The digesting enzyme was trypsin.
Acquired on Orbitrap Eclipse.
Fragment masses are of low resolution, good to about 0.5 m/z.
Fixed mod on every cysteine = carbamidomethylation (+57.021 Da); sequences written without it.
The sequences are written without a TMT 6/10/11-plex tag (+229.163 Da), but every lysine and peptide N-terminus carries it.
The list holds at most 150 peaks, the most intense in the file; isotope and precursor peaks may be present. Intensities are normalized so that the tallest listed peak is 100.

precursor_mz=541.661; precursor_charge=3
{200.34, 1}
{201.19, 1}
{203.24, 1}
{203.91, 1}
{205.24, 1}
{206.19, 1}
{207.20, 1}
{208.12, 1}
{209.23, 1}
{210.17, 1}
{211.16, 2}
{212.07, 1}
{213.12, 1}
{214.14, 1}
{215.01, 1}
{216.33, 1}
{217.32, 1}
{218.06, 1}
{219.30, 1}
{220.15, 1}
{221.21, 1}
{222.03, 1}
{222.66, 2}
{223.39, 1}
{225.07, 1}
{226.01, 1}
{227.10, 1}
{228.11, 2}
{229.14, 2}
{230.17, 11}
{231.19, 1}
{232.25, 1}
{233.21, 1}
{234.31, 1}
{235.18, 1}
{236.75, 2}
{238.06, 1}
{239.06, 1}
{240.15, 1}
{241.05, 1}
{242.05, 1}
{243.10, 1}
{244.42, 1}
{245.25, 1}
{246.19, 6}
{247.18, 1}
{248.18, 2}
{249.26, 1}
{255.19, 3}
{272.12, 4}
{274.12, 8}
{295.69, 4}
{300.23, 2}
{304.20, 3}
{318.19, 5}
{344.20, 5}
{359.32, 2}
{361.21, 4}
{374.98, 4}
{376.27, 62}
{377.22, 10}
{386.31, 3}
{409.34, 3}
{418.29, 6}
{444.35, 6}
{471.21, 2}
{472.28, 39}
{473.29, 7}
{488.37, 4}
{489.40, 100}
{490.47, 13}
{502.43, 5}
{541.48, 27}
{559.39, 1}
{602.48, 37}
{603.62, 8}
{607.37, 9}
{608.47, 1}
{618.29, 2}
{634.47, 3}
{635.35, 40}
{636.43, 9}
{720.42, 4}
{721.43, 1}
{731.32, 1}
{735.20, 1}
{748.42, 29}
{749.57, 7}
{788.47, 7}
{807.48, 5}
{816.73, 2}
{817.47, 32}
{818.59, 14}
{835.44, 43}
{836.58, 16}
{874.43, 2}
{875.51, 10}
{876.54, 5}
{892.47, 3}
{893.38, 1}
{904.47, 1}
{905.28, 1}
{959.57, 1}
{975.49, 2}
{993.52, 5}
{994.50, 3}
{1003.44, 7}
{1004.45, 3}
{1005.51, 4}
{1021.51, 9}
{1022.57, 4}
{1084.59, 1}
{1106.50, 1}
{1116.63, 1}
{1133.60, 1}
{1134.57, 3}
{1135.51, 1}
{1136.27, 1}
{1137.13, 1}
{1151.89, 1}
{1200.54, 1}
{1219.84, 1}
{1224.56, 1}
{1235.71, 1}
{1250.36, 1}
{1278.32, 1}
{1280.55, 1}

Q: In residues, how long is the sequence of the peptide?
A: 9 residues in total.

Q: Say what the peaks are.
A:
376.27	y1
489.40	y2
602.48	y3
788.47	y4
875.51	y5
344.20	b1
472.28	b2
635.35	b3
748.42	b4
835.44	b5
418.29	b5(2+)
1021.51	b6
1134.57	b7
817.47	b5-H2O
409.34	b5-H2O(2+)
502.43	b6-H2O(2+)
444.35	a2
607.37	a3
377.22	y1 isotope
473.29	b2 isotope
490.47	y2 isotope
603.62	y3 isotope
636.43	b3 isotope
749.57	b4 isotope
818.59	b5-H2O isotope
836.58	b5 isotope
876.54	y5 isotope
1022.57	b6 isotope
1135.51	b7 isotope

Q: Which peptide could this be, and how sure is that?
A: NQYLSWLIK
Estimated probability: 0.99

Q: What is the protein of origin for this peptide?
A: Arylacetamide deacetylase (Aadac, Q99PG0), residues 388 to 396.

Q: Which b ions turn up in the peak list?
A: b1, b2, b3, b4, b5, b6 and b7.

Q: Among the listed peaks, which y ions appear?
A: y1, y2, y3, y4 and y5.